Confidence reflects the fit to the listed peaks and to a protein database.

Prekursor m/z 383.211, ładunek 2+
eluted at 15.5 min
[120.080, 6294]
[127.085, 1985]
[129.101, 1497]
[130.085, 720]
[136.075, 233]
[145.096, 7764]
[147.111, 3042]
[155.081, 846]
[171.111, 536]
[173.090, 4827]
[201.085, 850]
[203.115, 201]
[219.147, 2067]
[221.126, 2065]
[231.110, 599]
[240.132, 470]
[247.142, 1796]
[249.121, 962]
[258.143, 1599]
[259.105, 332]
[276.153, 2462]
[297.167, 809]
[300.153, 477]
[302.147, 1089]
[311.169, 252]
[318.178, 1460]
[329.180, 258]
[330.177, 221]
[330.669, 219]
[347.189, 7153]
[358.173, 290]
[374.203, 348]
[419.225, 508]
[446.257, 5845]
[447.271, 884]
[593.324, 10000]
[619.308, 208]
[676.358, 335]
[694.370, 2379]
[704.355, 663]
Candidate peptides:
#1 ATFVAEK	0.99
Modifications: none
Intensity explained: 92%
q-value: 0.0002
Observed mass: 764.407 Da
Residues whose order the peaks leave open: none
Identified fragments: 120.080 F immonium, 129.101 y1-H2O, 130.085 y1-NH3, 145.096 a2, 147.111 y1, 155.081 b2-H2O, 171.111 int. VA, 173.090 b2, 201.085 int. AE, 219.147 int. FV-CO, 221.126 int. TF-CO, 231.110 int. TF-H2O, 247.142 int. FV, 249.121 int. TF, 258.143 y2-H2O, 276.153 y2, 297.167 y5++, 300.153 int. VAE, 302.147 b3-H2O, 318.178 int. FVA, 329.180 y3-H2O, 347.189 y3, 374.203 p-H2O++, 419.225 b4, 446.257 y4, 593.324 y5, 619.308 b6, 676.358 y6-H2O, 694.370 y6

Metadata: The digest was prepared with trypsin. Run on Orbitrap Exploris 480, fragmented with HCD.